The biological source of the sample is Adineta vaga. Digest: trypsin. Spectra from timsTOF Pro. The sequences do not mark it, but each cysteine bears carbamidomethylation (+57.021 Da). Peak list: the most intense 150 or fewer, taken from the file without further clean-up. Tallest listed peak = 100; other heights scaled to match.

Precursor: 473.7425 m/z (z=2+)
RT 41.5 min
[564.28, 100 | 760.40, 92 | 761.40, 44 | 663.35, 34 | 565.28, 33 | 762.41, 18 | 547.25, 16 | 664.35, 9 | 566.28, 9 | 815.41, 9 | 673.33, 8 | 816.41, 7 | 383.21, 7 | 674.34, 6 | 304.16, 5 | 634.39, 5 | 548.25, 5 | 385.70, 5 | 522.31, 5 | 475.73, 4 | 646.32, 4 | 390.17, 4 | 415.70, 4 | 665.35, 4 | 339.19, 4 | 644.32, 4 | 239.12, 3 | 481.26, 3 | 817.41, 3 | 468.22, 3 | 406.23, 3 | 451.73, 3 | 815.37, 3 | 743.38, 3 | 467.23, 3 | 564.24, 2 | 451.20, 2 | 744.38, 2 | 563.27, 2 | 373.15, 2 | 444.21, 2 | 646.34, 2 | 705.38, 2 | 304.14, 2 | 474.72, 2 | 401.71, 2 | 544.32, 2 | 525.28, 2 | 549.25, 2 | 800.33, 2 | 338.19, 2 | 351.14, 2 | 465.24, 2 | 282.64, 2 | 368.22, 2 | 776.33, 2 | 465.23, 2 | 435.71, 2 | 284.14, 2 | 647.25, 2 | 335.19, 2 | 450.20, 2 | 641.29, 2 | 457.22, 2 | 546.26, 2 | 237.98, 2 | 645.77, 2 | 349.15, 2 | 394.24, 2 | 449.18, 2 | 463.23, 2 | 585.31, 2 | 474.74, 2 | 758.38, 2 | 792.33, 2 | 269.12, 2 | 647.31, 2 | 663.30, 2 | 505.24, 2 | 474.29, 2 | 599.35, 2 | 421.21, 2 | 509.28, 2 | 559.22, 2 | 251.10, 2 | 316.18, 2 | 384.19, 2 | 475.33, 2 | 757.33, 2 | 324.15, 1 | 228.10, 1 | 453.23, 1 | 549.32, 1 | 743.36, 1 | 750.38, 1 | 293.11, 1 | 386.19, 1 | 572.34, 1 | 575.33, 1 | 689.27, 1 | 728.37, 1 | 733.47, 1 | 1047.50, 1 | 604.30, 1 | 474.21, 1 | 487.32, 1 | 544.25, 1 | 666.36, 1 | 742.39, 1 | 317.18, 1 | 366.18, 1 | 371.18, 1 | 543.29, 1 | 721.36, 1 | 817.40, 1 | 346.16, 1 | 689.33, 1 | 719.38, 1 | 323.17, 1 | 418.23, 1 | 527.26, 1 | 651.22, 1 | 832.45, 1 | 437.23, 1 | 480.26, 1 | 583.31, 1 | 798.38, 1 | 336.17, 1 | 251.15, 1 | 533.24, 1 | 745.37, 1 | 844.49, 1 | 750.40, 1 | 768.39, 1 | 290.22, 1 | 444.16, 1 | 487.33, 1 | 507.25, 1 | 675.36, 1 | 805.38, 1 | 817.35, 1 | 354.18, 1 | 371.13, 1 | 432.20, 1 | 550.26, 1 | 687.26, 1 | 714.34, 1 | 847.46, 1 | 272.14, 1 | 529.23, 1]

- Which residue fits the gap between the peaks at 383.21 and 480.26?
  The gap comes to 97.05. The residue that fits is proline (P), residue mass 97.05.

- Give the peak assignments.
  {"304.16": "y2 +ER", "467.23": "y3 +Y", "564.28": "y4 +P", "282.64": "y4(2+)", "663.35": "y5 +V", "760.40": "y6 +P", "284.14": "b2 +WP", "383.21": "b3 +V", "480.26": "b4 +P", "450.20": "y3-17", "546.26": "y4-18", "547.25": "y4-17", "646.32": "y5-17", "323.17": "y5-18(2+)", "742.39": "y6-18", "743.38": "y6-17", "465.23": "p-17(2+)", "293.11": "int YE", "390.17": "int PYE", "548.25": "y4-17 M+1", "565.28": "y4 M+1", "566.28": "y4 M+2", "664.35": "y5 M+1", "665.35": "y5 M+2", "666.36": "y5 M+3", "744.38": "y6-17 M+1", "761.40": "y6 M+1", "762.41": "y6 M+2"}

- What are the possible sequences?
  WPVPYER (near certain)

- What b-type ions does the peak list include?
  b2, b3 and b4.

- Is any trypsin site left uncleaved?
  No site was missed.